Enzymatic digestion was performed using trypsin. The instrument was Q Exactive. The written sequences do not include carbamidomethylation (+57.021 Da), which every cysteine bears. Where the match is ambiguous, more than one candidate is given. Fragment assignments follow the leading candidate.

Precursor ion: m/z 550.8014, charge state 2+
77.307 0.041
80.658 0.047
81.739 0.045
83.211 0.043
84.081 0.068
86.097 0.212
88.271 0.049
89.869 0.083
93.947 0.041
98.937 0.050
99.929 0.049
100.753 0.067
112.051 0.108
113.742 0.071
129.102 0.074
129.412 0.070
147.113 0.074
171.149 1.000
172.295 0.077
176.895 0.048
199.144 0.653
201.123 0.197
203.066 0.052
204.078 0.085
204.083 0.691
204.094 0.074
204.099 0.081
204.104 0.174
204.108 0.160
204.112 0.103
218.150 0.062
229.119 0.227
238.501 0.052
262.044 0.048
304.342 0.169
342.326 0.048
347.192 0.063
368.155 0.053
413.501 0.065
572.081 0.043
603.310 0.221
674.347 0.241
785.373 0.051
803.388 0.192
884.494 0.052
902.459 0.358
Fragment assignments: 147.11 y1 +K; 218.15 y2 +A; 347.19 y3 +E; 603.31 y7; 674.35 y8 +A; 803.39 y9 +E; 902.46 y10 +V; 199.14 b2 +VV; 129.10 y1-H2O; 201.12 y2-NH3; 785.37 y9-H2O; 171.15 a2; 229.12 internal-VE; 84.08 imm K-NH3
ID: VVVEAGAGAEAK (almost certain)
Modifications: none; Elemental formula: C47H81N13O17; Calculated monoisotopic mass: 1099.5873 Da; Share of listed intensity explained: 53%; Backbone bonds with an ion: 7 of 11; Precursor neutral mass: 1099.588 Da